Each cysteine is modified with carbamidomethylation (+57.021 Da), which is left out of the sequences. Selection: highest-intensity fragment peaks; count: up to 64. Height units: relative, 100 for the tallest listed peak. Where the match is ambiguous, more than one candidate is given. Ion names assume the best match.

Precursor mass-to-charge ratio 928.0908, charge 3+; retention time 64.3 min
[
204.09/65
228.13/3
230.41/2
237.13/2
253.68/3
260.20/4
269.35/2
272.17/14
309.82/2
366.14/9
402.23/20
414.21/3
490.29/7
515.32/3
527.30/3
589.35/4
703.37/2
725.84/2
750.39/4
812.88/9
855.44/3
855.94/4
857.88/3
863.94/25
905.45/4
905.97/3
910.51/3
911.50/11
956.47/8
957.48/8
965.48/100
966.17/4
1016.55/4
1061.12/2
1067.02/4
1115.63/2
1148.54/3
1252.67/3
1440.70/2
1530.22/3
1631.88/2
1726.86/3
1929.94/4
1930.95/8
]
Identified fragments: 260.20 [y2 +IK] | 490.29 [y4 +TE] | 589.35 [y5 +V] | 1016.55 [y9] | 1115.63 [y10 +V] | 1252.67 [y11 +H] | 750.39 [y13 2+ +CS] | 228.13 [b2 +LN] | 237.13 [y4-NH3 2+] | 725.84 [b13-NH3 2+] | 204.09 [HexNAc] | 366.14 [HexHexNAc] | 863.94 [Y0 2+] | 965.48 [Y1 2+] | 1067.02 [Y2 2+] | 1726.86 [Y0] | 1929.94 [Y1] | 1930.95 [Y1 isotope]
Peptide candidates:
  LN(+1054.37)CSHVNEAIVTEIK at M+1 (confidence 0.90)
Chemical formula: C113H189N23O55S
Bond coverage: 7 of 14
Source protein: Uncharacterized protein (NEMVEDRAFT_v1g238047, A7RG96)
Residues whose order the peaks leave open: L1-N2, C3-S4, N7-I10, T12-E13, I14-K15

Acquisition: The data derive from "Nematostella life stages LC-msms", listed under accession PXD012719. Sample species: Nematostella vectensis. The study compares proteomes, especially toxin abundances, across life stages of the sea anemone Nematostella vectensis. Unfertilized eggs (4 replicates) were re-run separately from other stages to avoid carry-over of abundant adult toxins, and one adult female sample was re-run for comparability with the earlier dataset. The proteins had been digested by trypsin. Acquisition: HCD on Q Exactive.